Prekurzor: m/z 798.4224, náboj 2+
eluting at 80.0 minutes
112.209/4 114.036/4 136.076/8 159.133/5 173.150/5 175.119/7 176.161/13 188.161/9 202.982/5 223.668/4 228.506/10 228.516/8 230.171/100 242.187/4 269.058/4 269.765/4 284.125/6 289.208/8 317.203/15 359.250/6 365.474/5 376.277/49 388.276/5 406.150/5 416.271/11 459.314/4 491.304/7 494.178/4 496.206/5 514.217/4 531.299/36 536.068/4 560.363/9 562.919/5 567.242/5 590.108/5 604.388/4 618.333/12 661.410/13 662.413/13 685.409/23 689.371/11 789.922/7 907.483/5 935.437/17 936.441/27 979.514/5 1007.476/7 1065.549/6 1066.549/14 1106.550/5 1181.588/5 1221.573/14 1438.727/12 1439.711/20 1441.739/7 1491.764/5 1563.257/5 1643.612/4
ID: [TMT6plex]-SVDSAMDAVDK[TMT6plex]
Confidence in the match: 99%
Modifications: a TMT 6/10/11-plex tag on the N-terminus and a TMT 6/10/11-plex tag on K11
Molecular formula: C61[13C]8H116N14[15N]2O24S
Mass error: +1.5 ppm
Bonds covered: 8 of 10
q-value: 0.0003
Protein: Elongation factor 1-gamma 1 (CAM1, P29547)
Residues: 128-138
Residues the ladder does not order: M6-D7, A8-V9
Assigned peaks: 376.277: y1+; 491.304: y2+; 661.410: y4+; 907.483: y6+; 1065.549: y8+; 317.203: b1+; 416.271: b2+; 531.299: b3+; 618.333: b4+; 689.371: b5+; 935.437: b7+; 359.250: y1-NH3+; 289.208: a1+; 388.276: a2+; 230.171: intact tag

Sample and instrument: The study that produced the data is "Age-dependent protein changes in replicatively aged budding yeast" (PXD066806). The material is from Saccharomyces cerevisiae. Recorded for this sample: strain: BY4743 (diploid); material: isolated nuclei. Peptides were produced with trypsin as the protease. Measured on Q Exactive.